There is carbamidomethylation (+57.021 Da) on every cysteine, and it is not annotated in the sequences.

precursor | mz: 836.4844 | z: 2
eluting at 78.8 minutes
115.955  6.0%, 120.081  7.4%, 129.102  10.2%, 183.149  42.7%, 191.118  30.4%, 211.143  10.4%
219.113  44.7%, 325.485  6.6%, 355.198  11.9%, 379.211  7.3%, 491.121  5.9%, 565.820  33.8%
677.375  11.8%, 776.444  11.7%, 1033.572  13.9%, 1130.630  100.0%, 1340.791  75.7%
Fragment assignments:
* 379.211 = y3 +FGR
* 677.375 = y6 +QAV
* 776.444 = y7 +V
* 1033.572 = y10 +SAV
* 1130.630 = y11 +P
* 565.820 = y11++
* 1340.791 = y13 +PL
* 219.113 = b2 +AF
* 191.118 = a2
* 183.149 = internal-IP-CO
* 211.143 = internal-IP
* 355.198 = internal-PSAV
* 120.081 = Imm-F
Best candidate: AFIPLPSAVVQAVFGR
Estimated confidence: 90%
Backbone bonds with an ion: 7 of 15
Source protein: Epimerase family protein SDR39U1 (SDR39U1, Q9NRG7)
Taxon: Homo sapiens
Residues the ladder does not order: A1-F2, P4-L5, S7-V9, Q11-V13, F14-R16

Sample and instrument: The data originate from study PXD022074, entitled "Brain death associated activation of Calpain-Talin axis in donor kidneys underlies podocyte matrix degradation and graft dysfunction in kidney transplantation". Source species: Homo sapiens. Sample details: run type: fraction series; material: kidney cortex biopsy, pooled; fraction: gel slice 19. Digestion protease: trypsin. Acquisition instrument: Q Exactive HF.